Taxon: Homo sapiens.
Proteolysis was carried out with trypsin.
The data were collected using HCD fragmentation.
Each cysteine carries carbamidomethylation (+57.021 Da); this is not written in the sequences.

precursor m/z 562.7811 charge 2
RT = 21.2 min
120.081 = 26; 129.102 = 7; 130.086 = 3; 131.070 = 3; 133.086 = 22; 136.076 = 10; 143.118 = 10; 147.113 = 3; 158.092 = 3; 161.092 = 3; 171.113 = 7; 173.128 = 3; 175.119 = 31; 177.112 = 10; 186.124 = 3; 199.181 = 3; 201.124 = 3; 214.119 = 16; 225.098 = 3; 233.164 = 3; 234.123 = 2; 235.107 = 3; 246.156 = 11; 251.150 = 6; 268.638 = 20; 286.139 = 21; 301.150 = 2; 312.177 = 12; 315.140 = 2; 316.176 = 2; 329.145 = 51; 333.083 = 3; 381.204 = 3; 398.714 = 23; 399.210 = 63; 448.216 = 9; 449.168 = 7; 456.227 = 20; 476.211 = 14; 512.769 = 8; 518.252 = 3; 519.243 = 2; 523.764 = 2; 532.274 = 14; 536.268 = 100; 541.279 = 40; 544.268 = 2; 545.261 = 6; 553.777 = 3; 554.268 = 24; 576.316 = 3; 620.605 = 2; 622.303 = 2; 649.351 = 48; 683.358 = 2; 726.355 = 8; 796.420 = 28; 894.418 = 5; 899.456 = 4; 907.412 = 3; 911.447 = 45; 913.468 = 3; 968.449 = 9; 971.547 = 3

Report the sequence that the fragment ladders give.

Precursor: m/z 562.7811; charge: 2+; neutral mass: 1123.548 Da.

y ladder, read from the C-terminal end, beginning with water plus a proton (19.018):
y1 175.119: +156.101 = R
y2 312.177: +137.058 = H
y3 399.210: +87.033 = S
y4 536.268: +137.058 = H
y5 649.351: +113.083 = L/I
y6 796.420: +147.069 = F
y7 911.447: +115.027 = D
From the final y ion to the full peptide (MH+): 213.11 = a mass that would fit G + R, or N + V

With a proton (1.007) as the starting point, the b ladder from the N-terminus reads:
b2 214.119: +213.112 = a mass that would fit G + R, or N + V
b3 329.145: +115.026 = D
b4 476.211: +147.066 = F
b6 726.355: +250.144 = a mass that would fit H + L/I
From the last b ion to the whole peptide (MH+, less water): 380.19 = an unassigned stretch

These singly charged ions give only part of the sequence: [213.112]DFLHSHR. Any L could be I.

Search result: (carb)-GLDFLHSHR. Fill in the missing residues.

213.112 Da is (carb)-GL, whose residues add up to 213.111.
The peptide's calculated mass is 1123.552 Da.

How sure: 0.99
Peak annotations:
y1 175.119
y2 312.177
y3 399.210
y4 536.268
y4^2 268.638
y5 649.351
y6 796.420
y6^2 398.714
y7 911.447
y7^2 456.227
y8^2 512.769
b2 214.119
b3 329.145
b4 476.211
b6 726.355
y1-NH3 158.092
y4-H2O 518.252
y4-NH3 519.243
y5-H2O^2 316.176
y7-NH3 894.418
a2 186.124
a3 301.150
a4 448.216
prec-H2O^2 553.777
prec-NH3^2 554.268
HS internal 225.098
LH internal 251.150
immonium F 120.081